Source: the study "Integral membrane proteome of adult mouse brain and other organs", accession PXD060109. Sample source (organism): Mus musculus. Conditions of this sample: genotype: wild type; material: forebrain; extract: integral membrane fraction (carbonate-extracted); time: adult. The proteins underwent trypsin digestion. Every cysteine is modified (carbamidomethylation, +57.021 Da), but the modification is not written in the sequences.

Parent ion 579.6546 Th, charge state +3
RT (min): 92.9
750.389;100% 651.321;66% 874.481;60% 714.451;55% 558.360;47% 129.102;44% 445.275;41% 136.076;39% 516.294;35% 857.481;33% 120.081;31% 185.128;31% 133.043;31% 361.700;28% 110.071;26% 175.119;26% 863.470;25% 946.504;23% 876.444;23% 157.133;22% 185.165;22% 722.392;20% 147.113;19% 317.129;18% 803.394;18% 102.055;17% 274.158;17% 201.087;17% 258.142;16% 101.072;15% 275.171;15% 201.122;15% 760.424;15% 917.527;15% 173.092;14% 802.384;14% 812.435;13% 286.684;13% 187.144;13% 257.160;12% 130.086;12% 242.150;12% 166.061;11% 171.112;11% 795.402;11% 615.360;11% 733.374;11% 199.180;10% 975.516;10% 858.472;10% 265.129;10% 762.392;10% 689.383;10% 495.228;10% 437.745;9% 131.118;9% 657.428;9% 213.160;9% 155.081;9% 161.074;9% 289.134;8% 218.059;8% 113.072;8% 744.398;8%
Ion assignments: 147.11 y1 | 275.17 y2 | 445.28 y4 | 558.36 y5 | 657.43 y6 | 714.45 y7 | 874.48 y8 | 437.75 y8++ | 651.32 b7 | 750.39 b8 | 863.47 b9 | 130.09 y1-NH3 | 257.16 y2-H2O | 258.14 y2-NH3 | 129.10 a2 | 722.39 a8 | 171.11 int(IG) | 185.17 int(VL-CO) | 213.16 int(VL) | 218.06 int(CG) | 242.15 int(LQ) | 317.13 int(CGV) | 101.07 imm Q | 110.07 imm H | 133.04 imm C(cam)
ID: VGVHSGNVLCGVIGLQK, probability 99%
Elemental formula: C75H129N23O22S; Monoisotopic mass: 1735.9403 Da; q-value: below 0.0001; Protein match: Adenylate cyclase type 2 (Adcy2, Q80TL1); Species: Mus musculus; Residues whose order the peaks leave open: V1-N7, G14-L15